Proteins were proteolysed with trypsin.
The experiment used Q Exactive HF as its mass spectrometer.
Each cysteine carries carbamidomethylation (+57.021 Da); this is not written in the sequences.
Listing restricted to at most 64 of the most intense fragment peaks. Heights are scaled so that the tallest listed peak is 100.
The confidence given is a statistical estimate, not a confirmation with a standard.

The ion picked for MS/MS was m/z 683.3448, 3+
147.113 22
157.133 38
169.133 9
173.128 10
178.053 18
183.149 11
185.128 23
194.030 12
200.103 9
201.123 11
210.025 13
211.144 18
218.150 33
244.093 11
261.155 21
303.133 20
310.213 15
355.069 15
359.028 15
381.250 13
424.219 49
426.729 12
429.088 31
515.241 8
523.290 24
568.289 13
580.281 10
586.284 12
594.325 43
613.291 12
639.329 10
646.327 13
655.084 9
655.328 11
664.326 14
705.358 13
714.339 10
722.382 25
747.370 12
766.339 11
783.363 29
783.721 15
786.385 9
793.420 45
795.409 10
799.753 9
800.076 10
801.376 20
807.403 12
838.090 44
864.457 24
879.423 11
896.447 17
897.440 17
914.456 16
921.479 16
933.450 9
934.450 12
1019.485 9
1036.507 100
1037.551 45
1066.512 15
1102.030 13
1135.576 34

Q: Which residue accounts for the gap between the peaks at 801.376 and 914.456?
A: Taking the difference yields 113.080, in agreement with leucine or isoleucine (L/I), residue mass 113.084.

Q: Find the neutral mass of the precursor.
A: 2047.013 Da, found by subtracting 1.00728 from the m/z and multiplying the difference by 3.

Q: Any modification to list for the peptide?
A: No, nothing to report.

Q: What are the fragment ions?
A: y1 at 147.113; y2 at 261.155; y3 at 424.219; y4 at 523.290; y5 at 594.325; y6 at 722.382; y7 at 793.420; y8 at 864.457; y9 at 921.479; b2 at 185.128; b5 at 515.241; b6 at 586.284; b7 at 714.339; b8 at 801.376; b9 at 914.456; y6-NH3 at 705.358; b8-H2O at 783.363; b9-H2O at 896.447; a2 at 157.133; GAA internal at 200.103

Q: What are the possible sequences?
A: ALTDNAQSLVNGAAQAVYNK
Certainty: probable